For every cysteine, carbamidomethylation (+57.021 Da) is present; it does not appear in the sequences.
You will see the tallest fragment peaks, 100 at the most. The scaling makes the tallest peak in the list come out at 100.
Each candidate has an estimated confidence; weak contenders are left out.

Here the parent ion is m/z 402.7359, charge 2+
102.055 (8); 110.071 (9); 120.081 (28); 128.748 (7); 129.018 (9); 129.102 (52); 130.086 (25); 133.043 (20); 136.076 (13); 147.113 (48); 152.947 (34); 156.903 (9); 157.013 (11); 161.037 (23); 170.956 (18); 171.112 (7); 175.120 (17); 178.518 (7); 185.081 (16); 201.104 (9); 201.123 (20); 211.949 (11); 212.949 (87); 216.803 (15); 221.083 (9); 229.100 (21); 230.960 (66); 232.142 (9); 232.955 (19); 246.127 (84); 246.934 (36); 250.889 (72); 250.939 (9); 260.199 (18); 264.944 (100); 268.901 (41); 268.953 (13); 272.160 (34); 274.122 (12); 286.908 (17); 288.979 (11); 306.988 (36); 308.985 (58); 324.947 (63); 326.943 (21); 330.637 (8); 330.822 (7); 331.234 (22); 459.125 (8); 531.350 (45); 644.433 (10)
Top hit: CISIAIK (highly likely, 95%)
Mods: only the fixed ones
Calculated mass: 803.4575 Da
Backbone bonds with an ion: 5 of 6
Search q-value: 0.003
Species: Anncaliia algerae
Measured neutral mass: 803.457 Da
Annotated peaks:
- y1, 147.113
- y2, 260.199
- y3, 331.234
- y5, 531.350
- y6, 644.433
- b2, 274.122
- y1-H2O, 129.102
- y1-NH3, 130.086
- a1, 133.043
- a2, 246.127
- int. SIA, 272.160

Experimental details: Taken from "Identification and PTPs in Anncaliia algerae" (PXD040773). Material from Anncaliia algerae was analysed. Sample details: material: purified polar tubes from germinated spores; extract: total extract: 2.5% SDS with 100 mM DTT. enzyme=trypsin. Acquisition: HCD on Q Exactive HF.